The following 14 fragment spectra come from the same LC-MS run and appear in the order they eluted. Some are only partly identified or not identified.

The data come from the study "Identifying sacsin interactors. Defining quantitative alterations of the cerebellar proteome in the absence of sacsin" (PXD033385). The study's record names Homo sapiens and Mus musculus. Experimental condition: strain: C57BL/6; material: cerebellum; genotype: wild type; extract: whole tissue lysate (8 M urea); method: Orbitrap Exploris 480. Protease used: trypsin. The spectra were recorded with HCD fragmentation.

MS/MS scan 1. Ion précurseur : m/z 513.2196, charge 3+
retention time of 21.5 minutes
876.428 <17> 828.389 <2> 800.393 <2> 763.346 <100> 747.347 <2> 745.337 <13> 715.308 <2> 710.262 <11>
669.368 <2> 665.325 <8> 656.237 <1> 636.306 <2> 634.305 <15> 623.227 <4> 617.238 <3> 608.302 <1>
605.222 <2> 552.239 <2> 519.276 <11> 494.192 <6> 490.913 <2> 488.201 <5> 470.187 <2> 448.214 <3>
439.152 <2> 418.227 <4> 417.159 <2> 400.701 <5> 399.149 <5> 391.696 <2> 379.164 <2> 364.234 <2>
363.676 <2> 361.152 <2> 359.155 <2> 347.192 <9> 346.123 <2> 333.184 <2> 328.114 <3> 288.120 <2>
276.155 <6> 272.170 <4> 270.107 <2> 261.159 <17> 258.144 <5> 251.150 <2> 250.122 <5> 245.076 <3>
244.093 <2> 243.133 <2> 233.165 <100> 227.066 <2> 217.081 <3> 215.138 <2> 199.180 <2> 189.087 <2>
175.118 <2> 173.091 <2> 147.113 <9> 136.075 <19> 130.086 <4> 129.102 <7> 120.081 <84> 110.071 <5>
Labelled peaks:
* 147.11 = y1 +K
* 250.12 = y2 +C
* 379.16 = y3 +E
* 494.19 = y4 +D
* 623.23 = y5 +E
* 710.26 = y6 +S
* 656.24 = y11++
* 364.23 = b3 +IIH
* 608.30 = b5 +ED
* 665.33 = b6 +G
* 828.39 = b7 +Y
* 129.10 = y1-H2O
* 130.09 = y1-NH3
* 361.15 = y3-H2O
* 605.22 = y5-H2O
* 199.18 = a2
* 800.39 = a7
* 110.07 = immonium H
* 136.08 = immonium Y
Peptide: IIHEDGYSEDECK, firm
Bond coverage: 10 of 12
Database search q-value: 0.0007
Observed mass: 1536.637 Da

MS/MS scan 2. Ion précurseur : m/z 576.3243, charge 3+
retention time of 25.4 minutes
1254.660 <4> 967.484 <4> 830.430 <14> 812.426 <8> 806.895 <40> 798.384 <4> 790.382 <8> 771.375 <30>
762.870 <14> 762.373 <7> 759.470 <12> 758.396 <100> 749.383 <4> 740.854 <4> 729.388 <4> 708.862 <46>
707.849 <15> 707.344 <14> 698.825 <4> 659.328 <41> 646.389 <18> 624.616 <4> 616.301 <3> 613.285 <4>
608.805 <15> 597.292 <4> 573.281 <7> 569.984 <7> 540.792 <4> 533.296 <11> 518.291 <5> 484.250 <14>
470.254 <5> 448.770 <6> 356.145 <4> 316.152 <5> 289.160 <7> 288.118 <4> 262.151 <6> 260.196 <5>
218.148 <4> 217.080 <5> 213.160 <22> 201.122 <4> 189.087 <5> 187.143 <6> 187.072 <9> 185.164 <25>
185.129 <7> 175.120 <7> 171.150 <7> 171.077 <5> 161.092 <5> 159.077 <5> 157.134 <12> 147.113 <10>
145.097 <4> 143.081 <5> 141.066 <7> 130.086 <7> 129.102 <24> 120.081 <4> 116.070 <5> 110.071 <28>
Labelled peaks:
* 147.11 = y1 +K
* 533.30 = y4 +ETR
* 646.39 = y5 +I
* 759.47 = y6 +I
* 448.77 = y7++ +H
* 616.30 = b6
* 729.39 = b7 +L
* 830.43 = b8 +T
* 967.48 = b9 +H
* 484.25 = b9++
* 540.79 = b10++ +I
* 129.10 = y1-H2O
* 130.09 = y1-NH3
* 812.43 = b8-H2O
* 569.98 = p-H2O+++
* 110.07 = immonium H
Peptide: ERTATGLTHIIETRK via the M+1 peak, firm
Bond coverage: 7 of 14
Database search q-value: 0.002
Observed mass: 1725.951 Da (M+1 peak)

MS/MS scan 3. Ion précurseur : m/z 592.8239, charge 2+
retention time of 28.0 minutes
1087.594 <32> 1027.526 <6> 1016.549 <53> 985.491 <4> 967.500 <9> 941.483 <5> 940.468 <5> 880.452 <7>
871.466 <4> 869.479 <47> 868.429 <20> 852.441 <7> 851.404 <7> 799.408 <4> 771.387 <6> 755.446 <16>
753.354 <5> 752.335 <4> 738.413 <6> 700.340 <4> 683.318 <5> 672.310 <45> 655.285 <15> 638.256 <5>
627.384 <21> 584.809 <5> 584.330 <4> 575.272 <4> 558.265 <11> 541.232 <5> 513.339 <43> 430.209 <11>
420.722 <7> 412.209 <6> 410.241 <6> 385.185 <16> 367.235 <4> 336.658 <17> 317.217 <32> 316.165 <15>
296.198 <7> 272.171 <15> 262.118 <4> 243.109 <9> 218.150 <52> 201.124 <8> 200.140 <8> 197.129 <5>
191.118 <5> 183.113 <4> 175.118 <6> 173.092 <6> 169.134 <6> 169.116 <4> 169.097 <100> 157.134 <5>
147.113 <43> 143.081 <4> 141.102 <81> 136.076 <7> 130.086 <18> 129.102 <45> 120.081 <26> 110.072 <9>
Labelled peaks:
* 147.11 = y1 +K
* 218.15 = y2 +A
* 317.22 = y3 +V
* 513.34 = y5 +PV
* 627.38 = y6 +N
* 755.45 = y7 +Q
* 869.48 = y8 +N
* 1016.55 = y9 +F
* 1087.59 = y10 +A
* 169.10 = b2 +PA
* 316.17 = b3 +F
* 430.21 = b4 +N
* 558.27 = b5 +Q
* 672.31 = b6 +N
* 868.43 = b8 +PV
* 967.50 = b9 +V
* 129.10 = y1-H2O
* 130.09 = y1-NH3
* 200.14 = y2-H2O
* 201.12 = y2-NH3
* 738.41 = y7-NH3
* 541.23 = b5-NH3
* 655.29 = b6-NH3
* 752.34 = b7-NH3
* 851.40 = b8-NH3
* 141.10 = a2
* 169.13 = internal PV-CO
* 197.13 = internal PV
* 243.11 = internal NQ
* 262.12 = internal FN
* 296.20 = internal PVV
* 367.24 = internal PVVA
* 410.24 = internal NPVV
* 120.08 = immonium F
Peptide: PAFNQNPVVAK, firm
Bond coverage: 9 of 10
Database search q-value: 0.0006
Protein match: SH3 and multiple ankyrin repeat domains protein 2 (Shank2, Q80Z38)
Taxon: Mus musculus
Observed mass: 1183.633 Da

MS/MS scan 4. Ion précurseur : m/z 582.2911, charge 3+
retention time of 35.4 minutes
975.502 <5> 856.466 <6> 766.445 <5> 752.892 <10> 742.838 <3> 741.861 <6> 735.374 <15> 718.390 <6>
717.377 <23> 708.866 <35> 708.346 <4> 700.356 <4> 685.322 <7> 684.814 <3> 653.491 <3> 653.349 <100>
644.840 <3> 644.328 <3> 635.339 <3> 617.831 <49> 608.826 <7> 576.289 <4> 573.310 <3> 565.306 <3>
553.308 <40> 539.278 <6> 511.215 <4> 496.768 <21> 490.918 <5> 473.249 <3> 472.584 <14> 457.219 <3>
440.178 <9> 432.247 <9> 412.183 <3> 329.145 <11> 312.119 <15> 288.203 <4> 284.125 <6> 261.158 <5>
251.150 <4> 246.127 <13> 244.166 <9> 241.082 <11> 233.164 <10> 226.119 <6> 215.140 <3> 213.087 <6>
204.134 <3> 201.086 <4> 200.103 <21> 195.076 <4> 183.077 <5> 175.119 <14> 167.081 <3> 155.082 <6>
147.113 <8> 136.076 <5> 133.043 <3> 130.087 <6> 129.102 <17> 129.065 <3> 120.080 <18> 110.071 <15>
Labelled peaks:
* 175.12 = y1 +R
* 432.25 = y6++
* 496.77 = y7++ +E
* 553.31 = y8++ +I
* 617.83 = y9++ +E
* 653.35 = y10++ +A
* 717.38 = y11++ +Q
* 752.89 = y12++ +A
* 539.28 = y13+++ +E[Dehydrated]
* 241.08 = b2 +EE[Dehydrated]
* 312.12 = b3 +A
* 440.18 = b4 +Q
* 511.22 = b5 +A
* 975.50 = y7-NH3
* 608.83 = y9-H2O++
* 644.84 = y10-NH3++
* 708.87 = y11-NH3++
* 213.09 = a2
* 284.13 = a3
* 412.18 = a4
* 576.29 = p-H2O+++
* 155.08 = internal E[Dehydrated]A-CO
* 183.08 = internal E[Dehydrated]A
* 200.10 = internal AQ
* 201.09 = internal AE
* 329.15 = internal QAE
* 136.08 = immonium Y
Peptide: EE[Dehydrated]AQAEIEQYRLQR, tentative or E[Dehydrated]EAQAEIEQYRLQR, tentative
The doubt is over which residue is modified.
Observed mass: 1743.851 Da

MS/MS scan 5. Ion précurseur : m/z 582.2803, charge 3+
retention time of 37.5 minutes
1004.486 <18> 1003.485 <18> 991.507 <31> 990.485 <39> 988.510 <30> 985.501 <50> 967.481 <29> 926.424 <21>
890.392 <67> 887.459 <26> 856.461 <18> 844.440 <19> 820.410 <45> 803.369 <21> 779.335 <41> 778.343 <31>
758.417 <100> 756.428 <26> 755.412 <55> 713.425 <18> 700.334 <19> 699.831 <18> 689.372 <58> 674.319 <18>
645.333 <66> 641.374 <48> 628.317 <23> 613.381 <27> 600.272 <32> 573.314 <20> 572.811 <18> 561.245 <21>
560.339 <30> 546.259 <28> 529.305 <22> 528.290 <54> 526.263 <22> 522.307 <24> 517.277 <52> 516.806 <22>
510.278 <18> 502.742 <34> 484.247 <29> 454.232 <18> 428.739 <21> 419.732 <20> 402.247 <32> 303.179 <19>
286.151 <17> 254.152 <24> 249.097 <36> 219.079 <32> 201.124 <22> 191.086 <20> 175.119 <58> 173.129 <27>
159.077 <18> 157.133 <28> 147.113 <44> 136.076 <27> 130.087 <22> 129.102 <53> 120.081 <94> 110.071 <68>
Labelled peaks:
* 147.11 = y1 +K
* 560.34 = y4 +AWR
* 689.37 = y5 +E
* 820.41 = y6 +M
* 967.48 = y7 +F
* 484.25 = y7++
* 778.34 = b8
* 129.10 = y1-H2O
* 130.09 = y1-NH3
* 249.10 = b2-NH3
* 561.25 = b6-NH3
* 110.07 = immonium H
* 120.08 = immonium F
Peptide: QHVGSS[Dehydrated]AEFMEAWRK, speculative or QHVGS[Dehydrated]SAEFMEAWRK, speculative
The doubt is over which residue is modified.
Observed mass: 1743.819 Da

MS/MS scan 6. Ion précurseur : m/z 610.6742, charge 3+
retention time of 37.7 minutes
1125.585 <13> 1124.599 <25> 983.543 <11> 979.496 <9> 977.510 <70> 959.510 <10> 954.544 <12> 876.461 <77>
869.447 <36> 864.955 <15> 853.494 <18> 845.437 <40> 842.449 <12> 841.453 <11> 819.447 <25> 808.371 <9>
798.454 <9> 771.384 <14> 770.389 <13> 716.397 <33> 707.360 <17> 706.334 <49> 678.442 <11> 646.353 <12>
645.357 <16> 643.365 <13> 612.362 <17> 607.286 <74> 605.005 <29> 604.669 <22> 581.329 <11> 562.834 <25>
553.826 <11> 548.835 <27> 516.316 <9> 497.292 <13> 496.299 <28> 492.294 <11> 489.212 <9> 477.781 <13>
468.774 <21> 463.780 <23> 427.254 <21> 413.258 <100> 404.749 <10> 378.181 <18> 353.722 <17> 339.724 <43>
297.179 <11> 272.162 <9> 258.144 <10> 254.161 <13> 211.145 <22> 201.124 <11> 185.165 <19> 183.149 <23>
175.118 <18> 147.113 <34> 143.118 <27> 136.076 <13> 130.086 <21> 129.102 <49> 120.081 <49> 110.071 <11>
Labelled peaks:
* 147.11 = y1 +K
* 378.18 = y3 +CQ
* 607.29 = y5 +TQ
* 819.45 = y7 +LV
* 876.46 = y8 +G
* 977.51 = y9 +T
* 254.16 = b2 +RP
* 496.30 = b4 +NK
* 297.18 = b5++ +P
* 353.72 = b6++ +L
* 853.49 = b7 +F
* 427.25 = b7++
* 954.54 = b8 +T
* 477.78 = b8++
* 562.83 = b10++ +GL
* 612.36 = b11++ +V
* 842.45 = b15++
* 129.10 = y1-H2O
* 130.09 = y1-NH3
* 258.14 = y2-NH3
* 489.21 = y4-NH3
* 959.51 = y9-H2O
* 468.77 = b8-H2O++
* 497.29 = b9-H2O++
* 553.83 = b10-H2O++
* 604.67 = p-H2O+++
* 605.01 = p-NH3+++
* 183.15 = internal PL-CO
* 201.12 = internal VT
* 211.15 = internal PL
* 272.16 = internal TGL
* 120.08 = immonium F
Peptide: RPNKPLFTGLVTQCQK, firm
Bond coverage: 11 of 15
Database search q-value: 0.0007
Protein match: NAD(P)H-hydrate epimerase (Naxe, Q8K4Z3)
Taxon: Mus musculus
Observed mass: 1829.001 Da

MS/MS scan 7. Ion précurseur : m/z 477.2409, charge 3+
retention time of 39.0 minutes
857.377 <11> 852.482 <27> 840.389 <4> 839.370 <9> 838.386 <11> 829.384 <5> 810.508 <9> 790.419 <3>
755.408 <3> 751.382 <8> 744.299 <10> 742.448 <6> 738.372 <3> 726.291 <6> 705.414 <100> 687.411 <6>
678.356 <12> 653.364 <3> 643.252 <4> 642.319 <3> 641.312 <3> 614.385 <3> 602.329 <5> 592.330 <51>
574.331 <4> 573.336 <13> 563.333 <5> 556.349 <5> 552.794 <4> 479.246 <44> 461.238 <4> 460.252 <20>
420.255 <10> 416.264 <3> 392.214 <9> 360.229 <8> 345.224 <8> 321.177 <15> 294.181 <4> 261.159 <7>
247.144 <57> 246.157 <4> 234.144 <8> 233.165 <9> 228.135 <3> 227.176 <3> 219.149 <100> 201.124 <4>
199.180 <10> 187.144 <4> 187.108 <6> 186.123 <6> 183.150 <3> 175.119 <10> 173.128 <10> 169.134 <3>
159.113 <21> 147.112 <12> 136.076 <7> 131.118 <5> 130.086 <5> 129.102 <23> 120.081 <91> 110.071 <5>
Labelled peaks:
* 175.12 = y1 +R
* 246.16 = y2 +A
* 345.22 = y3 +V
* 460.25 = y4 +D
* 573.34 = y5 +I
* 744.30 = b6
* 857.38 = b7 +L
* 642.32 = y11-NH3++
* 643.25 = b5-H2O
* 726.29 = b6-H2O
* 839.37 = b7-H2O
* 829.38 = a7
Peptide: EMDRET[Dehydrated]LIDVAR, speculative or EMD[Dehydrated]RETLIDVAR, speculative or E[Dehydrated]MDRETLIDVAR, speculative or EMDRE[Dehydrated]TLIDVAR, speculative
The doubt is over which residue is modified.
Observed mass: 1428.701 Da

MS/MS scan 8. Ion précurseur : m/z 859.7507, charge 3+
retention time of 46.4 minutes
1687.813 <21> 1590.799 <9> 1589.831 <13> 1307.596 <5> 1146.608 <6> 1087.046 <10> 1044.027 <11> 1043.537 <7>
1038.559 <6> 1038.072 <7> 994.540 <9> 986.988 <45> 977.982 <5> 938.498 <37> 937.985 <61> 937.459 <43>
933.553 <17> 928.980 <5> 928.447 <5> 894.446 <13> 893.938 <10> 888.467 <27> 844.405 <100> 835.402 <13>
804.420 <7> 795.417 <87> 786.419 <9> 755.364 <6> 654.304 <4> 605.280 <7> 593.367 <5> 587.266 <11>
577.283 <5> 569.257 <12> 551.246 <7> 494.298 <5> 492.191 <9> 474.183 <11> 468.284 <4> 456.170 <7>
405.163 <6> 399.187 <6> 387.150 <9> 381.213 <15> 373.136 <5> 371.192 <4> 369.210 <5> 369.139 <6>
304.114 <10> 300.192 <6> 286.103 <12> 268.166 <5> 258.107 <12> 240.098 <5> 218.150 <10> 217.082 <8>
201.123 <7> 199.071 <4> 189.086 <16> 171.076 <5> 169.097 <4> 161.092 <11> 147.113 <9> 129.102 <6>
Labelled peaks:
* 147.11 = y1 +K
* 218.15 = y2 +A
* 381.21 = y3 +Y
* 494.30 = y4 +I
* 593.37 = y5 +V
* 933.55 = y8 +PSR
* 1687.81 = y16
* 844.41 = y16++
* 893.94 = y17++ +V
* 937.46 = y18++ +S
* 986.99 = y19++ +V
* 1043.54 = y20++ +I
* 1087.05 = y21++ +S
* 189.09 = b2 +TS
* 405.16 = b4 +SE
* 492.19 = b5 +S
* 605.28 = b6 +I
* 129.10 = y1-H2O
* 201.12 = y2-NH3
* 1146.61 = y11-H3PO4
* 1589.83 = y16-H3PO4
* 795.42 = y16-H3PO4++
* 835.40 = y16-H2O++
* 888.47 = y18-H3PO4++
* 928.45 = y18-H2O++
* 977.98 = y19-H2O++
* 994.54 = y20-H3PO4++
* 1038.07 = y21-H3PO4++
* 171.08 = b2-H2O
* 258.11 = b3-H2O
* 387.15 = b4-H2O
* 474.18 = b5-H2O
* 587.27 = b6-H2O
* 161.09 = a2
* 577.28 = a6
* 169.10 = internal PA
* 199.07 = internal SE-H2O
* 217.08 = internal SE
* 268.17 = internal VPA
* 286.10 = internal SSE-H2O
* 300.19 = internal SIV
* 304.11 = internal SSE
* 894.45 = y17++ isotope
Peptide: TSSESIVSVPASSTSGS[Phospho]PSRVIYAK, fair or TSSESIVSVPASSTS[Phospho]GSPSRVIYAK, speculative or TSSESIVSVPASST[Phospho]SGSPSRVIYAK, speculative
The doubt is over which residue is modified.
Protein match: Actin-binding LIM protein 2 (Ablim2, Q8BL65)
Taxon: Mus musculus
Observed mass: 2576.230 Da

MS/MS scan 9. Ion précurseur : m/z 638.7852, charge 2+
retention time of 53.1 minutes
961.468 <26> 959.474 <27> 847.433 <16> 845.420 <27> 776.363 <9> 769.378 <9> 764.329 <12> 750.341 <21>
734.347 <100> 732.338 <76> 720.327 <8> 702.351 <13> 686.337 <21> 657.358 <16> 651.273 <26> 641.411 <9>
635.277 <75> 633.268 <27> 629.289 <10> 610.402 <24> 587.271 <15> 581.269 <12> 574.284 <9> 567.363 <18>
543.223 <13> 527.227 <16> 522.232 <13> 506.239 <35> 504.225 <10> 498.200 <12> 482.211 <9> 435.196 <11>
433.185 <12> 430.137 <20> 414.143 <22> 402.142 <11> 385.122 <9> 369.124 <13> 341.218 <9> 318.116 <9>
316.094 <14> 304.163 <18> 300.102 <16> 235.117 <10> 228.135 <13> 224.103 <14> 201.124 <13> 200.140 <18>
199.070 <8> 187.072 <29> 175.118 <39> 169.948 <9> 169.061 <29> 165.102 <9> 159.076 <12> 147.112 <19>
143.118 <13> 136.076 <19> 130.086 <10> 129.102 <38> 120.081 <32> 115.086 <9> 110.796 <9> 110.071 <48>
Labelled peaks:
* 175.12 = y1 +R
* 304.16 = y2 +E
* 435.20 = y3 +M
* 506.24 = y4 +A
* 635.28 = y5 +E
* 734.35 = y6 +V
* 847.43 = y7 +I
* 961.47 = y8 +N
* 169.06 = b2 +[Glu->pyro-Glu]-EG
* 316.09 = b3 +M[Oxidation]
* 430.14 = b4 +N
* 543.22 = b5 +I
* 402.14 = a4
Peptide: [Glu->pyro-Glu]-EGM[Oxidation]NIVEAMER, fair
Observed mass: 1275.556 Da

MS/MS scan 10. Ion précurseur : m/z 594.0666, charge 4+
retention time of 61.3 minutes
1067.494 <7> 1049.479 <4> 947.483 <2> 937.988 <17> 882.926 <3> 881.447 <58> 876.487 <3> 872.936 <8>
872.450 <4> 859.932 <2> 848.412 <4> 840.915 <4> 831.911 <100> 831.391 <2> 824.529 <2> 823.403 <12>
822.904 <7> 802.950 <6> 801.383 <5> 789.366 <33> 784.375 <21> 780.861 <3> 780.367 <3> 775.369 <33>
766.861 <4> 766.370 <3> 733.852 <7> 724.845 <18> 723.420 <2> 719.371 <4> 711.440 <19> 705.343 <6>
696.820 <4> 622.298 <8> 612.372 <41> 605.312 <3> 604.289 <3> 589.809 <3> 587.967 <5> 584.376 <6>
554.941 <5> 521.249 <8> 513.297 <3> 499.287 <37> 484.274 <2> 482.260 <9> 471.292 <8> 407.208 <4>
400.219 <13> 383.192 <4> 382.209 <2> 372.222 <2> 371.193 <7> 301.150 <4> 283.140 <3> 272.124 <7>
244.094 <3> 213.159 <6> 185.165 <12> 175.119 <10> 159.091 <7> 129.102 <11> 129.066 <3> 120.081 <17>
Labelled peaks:
* 175.12 = y1 +R
* 407.21 = y3 +TM
* 521.25 = y4 +N
* 622.30 = y5 +T
* 1067.49 = y10
* 705.34 = y12++ +WR
* 733.85 = y13++ +G
* 775.37 = y14++ +T[Dehydrated]
* 831.91 = y15++ +L
* 554.94 = y15+++
* 881.45 = y16++ +V
* 587.97 = y16+++
* 937.99 = y17++ +I
* 301.15 = b3 +KGD
* 400.22 = b4 +V
* 499.29 = b5 +V
* 612.37 = b6 +I
* 711.44 = b7 +V
* 824.53 = b8 +L
* 802.95 = b16++
* 876.49 = b17++ +F
* 604.29 = y5-H2O
* 1049.48 = y10-H2O
* 696.82 = y12-NH3++
* 724.85 = y13-H2O++
* 766.37 = y14-H2O++
* 766.86 = y14-NH3++
* 822.90 = y15-H2O++
* 823.40 = y15-NH3++
* 872.45 = y16-H2O++
* 872.94 = y16-NH3++
* 283.14 = b3-H2O
* 382.21 = b4-H2O
* 383.19 = b4-NH3
* 482.26 = b5-NH3
* 372.22 = a4
* 471.29 = a5
* 584.38 = a6
* 589.81 = p-NH3++++
* 185.17 = internal VI-CO
* 213.16 = internal VI
* 272.12 = internal GDV
* 371.19 = internal GDVV
* 120.08 = immonium F
* 159.09 = immonium W
Peptide: KGDVVIVLT[Dehydrated]GWRPGSGFTNTMR, good
Bond coverage: 14 of 21
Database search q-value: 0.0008
Observed mass: 2372.237 Da

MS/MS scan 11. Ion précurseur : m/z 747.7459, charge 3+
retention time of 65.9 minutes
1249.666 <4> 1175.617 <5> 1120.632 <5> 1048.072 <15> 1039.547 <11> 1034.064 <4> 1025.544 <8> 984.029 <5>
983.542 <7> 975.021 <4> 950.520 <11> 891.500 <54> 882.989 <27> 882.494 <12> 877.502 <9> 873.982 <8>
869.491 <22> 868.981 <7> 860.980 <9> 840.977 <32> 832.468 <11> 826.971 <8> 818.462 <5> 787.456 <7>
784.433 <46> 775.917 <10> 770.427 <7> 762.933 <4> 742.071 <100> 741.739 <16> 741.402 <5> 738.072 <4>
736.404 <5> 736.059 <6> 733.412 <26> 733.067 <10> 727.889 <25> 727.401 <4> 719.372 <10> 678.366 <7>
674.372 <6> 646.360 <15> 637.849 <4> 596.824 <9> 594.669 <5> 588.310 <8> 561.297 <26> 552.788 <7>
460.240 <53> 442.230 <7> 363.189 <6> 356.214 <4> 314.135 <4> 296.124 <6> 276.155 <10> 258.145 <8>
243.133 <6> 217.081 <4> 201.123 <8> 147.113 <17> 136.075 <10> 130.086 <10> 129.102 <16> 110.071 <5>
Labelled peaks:
* 147.11 = y1 +K
* 276.16 = y2 +E
* 363.19 = y3 +S
* 460.24 = y4 +P
* 674.37 = y6 +IT
* 787.46 = y7 +L
* 950.52 = y8 +Y
* 1120.63 = y10 +AV
* 1249.67 = y11 +E
* 356.21 = b2 +[Carbamyl]-RR
* 243.13 = b3++ +E
* 596.82 = b10++
* 646.36 = b11++ +V
* 727.89 = b12++ +Y
* 784.43 = b13++ +L
* 840.98 = b14++ +I
* 891.50 = b15++ +T
* 983.54 = b17++ +PS
* 1048.07 = b18++ +E
* 129.10 = y1-H2O
* 130.09 = y1-NH3
* 258.15 = y2-H2O
* 442.23 = y4-H2O
* 770.43 = y7-NH3
* 678.37 = b5-NH3
* 552.79 = b9-NH3++
* 1175.62 = b10-NH3
* 588.31 = b10-NH3++
* 637.85 = b11-NH3++
* 719.37 = b12-NH3++
* 775.92 = b13-NH3++
* 832.47 = b14-NH3++
* 882.49 = b15-H2O++
* 882.99 = b15-NH3++
* 975.02 = b17-NH3++
* 1039.55 = b18-NH3++
* 741.74 = p-H2O+++
* 742.07 = p-NH3+++
* 201.12 = internal SL
* 217.08 = internal SE
* 296.12 = internal PSE-H2O
* 314.14 = internal PSE
* 136.08 = immonium Y
Peptide: [Carbamyl]-RREPLPSLEAVYLITPSEK, tentative
Observed mass: 2240.216 Da

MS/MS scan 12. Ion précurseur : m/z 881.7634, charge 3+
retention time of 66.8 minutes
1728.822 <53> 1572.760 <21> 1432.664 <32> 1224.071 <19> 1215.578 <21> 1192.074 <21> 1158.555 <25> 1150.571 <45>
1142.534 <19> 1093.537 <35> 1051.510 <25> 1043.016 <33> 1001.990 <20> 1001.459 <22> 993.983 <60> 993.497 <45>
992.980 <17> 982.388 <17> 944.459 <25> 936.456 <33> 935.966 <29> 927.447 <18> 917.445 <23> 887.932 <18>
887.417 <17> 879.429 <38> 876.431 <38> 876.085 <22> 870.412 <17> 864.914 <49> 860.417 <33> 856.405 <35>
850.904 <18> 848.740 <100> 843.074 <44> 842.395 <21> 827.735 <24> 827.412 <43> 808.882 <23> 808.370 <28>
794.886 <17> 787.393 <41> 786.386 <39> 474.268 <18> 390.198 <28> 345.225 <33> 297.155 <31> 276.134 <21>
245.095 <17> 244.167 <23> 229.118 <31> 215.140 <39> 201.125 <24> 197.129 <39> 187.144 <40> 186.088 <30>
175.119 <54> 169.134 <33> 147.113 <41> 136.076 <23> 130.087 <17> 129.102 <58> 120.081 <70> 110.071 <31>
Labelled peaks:
* 147.11 = y1 +K
* 390.20 = y4 +GGE
* 1572.76 = y13
* 850.90 = y14++ +Q
* 879.43 = y15++ +G
* 935.97 = y16++ +L
* 993.50 = y17++ +D
* 1043.02 = y18++ +V
* 1093.54 = y19++ +T
* 1150.57 = y20++ +N
* 1224.07 = y21++ +M[Oxidation]
* 848.74 = y22+++ +P
* 197.13 = b2 +VP
* 129.10 = y1-H2O
* 130.09 = y1-NH3
* 1215.58 = y10-H2O
* 842.40 = y14-NH3++
* 870.41 = y15-H2O++
* 927.45 = y16-NH3++
* 1192.07 = y21-CH4SO++
* 169.13 = a2
* 876.09 = p-NH3+++
Peptide: VPM[Oxidation]NTVDLGQPIEEW[Oxidation]RDLQGGEK, fair or VPM[Oxidation]NTVDLGQP[Oxidation]IEEWRDLQGGEK, speculative
The doubt is over which residue is modified.
Observed mass: 2642.268 Da

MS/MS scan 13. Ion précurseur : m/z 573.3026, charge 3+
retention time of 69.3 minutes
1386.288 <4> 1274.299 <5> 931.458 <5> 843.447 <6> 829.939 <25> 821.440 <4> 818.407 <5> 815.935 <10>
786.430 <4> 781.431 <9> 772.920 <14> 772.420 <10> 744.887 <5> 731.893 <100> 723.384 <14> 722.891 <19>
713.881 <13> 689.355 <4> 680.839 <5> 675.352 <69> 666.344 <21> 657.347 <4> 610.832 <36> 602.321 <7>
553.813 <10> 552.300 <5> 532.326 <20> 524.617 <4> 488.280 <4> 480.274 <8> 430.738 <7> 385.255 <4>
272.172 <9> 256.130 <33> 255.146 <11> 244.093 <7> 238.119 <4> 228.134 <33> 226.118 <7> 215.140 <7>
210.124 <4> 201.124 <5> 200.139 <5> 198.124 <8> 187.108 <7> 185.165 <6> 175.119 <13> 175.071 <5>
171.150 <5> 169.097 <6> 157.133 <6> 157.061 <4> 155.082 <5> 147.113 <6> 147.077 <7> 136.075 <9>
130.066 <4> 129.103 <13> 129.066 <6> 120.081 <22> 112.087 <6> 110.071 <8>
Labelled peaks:
* 175.12 = y1 +R
* 272.17 = y2 +P
* 385.26 = y3 +L
* 532.33 = y4 +F
* 430.74 = y7++ +GRD
* 480.27 = y8++ +V
* 553.81 = y9++ +F
* 610.83 = y10++ +N
* 675.35 = y11++ +E
* 731.89 = y12++ +L
* 781.43 = y13++ +V
* 815.94 = y14++ +S[Dehydrated]
* 157.06 = b2 +SS[Dehydrated]
* 256.13 = b3 +V
* 255.15 = y2-NH3
* 786.43 = y6-NH3
* 843.45 = y7-NH3
* 602.32 = y10-NH3++
* 666.34 = y11-H2O++
* 722.89 = y12-H2O++
* 723.38 = y12-NH3++
* 772.42 = y13-H2O++
* 772.92 = y13-NH3++
* 238.12 = b3-H2O
* 129.07 = a2
* 228.13 = a3
* 169.10 = internal S[Dehydrated]V
* 244.09 = internal EN
* 112.09 = immonium R-NH3
* 120.08 = immonium F
Peptide: SS[Dehydrated]VLENFVGRDFLPR, tentative or S[Dehydrated]SVLENFVGRDFLPR, speculative
The doubt is over which residue is modified.
Observed mass: 1716.886 Da

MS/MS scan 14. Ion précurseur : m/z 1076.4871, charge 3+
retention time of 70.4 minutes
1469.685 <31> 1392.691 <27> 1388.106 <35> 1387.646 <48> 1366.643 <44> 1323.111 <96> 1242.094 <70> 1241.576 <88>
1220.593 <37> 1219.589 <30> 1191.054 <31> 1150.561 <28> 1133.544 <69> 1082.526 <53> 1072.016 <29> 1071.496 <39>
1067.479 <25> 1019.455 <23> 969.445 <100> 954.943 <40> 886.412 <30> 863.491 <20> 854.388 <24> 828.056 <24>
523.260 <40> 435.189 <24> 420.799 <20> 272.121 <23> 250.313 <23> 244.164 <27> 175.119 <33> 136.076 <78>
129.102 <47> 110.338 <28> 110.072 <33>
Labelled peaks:
* 175.12 = y1 +R
* 523.26 = y4 +YNA
* 969.45 = y8
* 1082.53 = y9 +I
* 1219.59 = y10 +H
* 1366.64 = y11 +F
* 886.41 = y14++ +NQY
* 954.94 = y15++ +H
* 1133.54 = y18++ +IPF
* 1191.05 = y19++ +D
* 1241.58 = y20++ +T
* 1323.11 = y21++ +Y
* 1387.65 = y22++ +E
* 272.12 = b3-H2O
* 435.19 = b4-H2O
* 110.07 = immonium H
* 136.08 = immonium Y
* 1220.59 = y10 isotope
Peptide: TSTYEYTDIPFHNQYFHISMLDYNAR via the M+1 peak, firm
Bond coverage: 13 of 25
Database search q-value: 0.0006
Observed mass: 3226.439 Da (M+1 peak)